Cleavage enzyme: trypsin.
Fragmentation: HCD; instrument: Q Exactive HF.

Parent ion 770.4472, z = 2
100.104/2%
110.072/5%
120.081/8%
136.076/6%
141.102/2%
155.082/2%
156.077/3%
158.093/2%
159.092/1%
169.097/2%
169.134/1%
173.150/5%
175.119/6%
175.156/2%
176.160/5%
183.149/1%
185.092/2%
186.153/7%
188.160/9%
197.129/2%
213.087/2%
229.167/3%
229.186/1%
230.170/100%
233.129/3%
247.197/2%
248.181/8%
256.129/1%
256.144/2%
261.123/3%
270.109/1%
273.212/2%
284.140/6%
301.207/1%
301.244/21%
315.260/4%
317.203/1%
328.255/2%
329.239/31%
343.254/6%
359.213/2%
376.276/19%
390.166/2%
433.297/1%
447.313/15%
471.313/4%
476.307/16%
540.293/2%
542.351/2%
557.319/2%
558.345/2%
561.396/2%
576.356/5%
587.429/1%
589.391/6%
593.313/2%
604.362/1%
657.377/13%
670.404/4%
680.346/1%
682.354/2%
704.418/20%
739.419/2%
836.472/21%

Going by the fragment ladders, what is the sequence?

For the precursor at m/z 770.4472 in charge state 2+, the neutral mass is 1538.880 Da.

For the y series, read from the C-terminus and start from water plus a proton (19.018):
y1 376.276: +357.258 = K(+229.16)
y2 447.313: +71.037 = A
y3 576.356: +129.043 = E
y4 739.419: +163.063 = Y
y5 836.472: +97.053 = P
Difference between MH+ and the last y ion: 703.42 = an unresolved gap

The b ions, taken from the N-terminus, build up from a proton (1.007):
b1 329.239: +328.232 = V with the terminal +229.16
b2 476.307: +147.068 = F
b3 589.391: +113.084 = L/I
b4 704.418: +115.027 = D

Peptide: (tmt)-VFLDPYEAK(tmt) | calculated mass: 1538.875 Da. These steps cannot tell L from I.

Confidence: 0.99
Fragment annotation: 120.081 -> imm(F); 136.076 -> imm(Y); 185.092 -> int DP-CO; 213.087 -> int DP; 230.170 -> intact tag; 233.129 -> int PY-CO; 261.123 -> int PY; 301.244 -> a1; 329.239 -> b1; 376.276 -> y1; 390.166 -> int PYE; 447.313 -> y2; 476.307 -> b2; 558.345 -> y3-H2O; 561.396 -> a3; 576.356 -> y3; 589.391 -> b3; 704.418 -> b4; 739.419 -> y4; 836.472 -> y5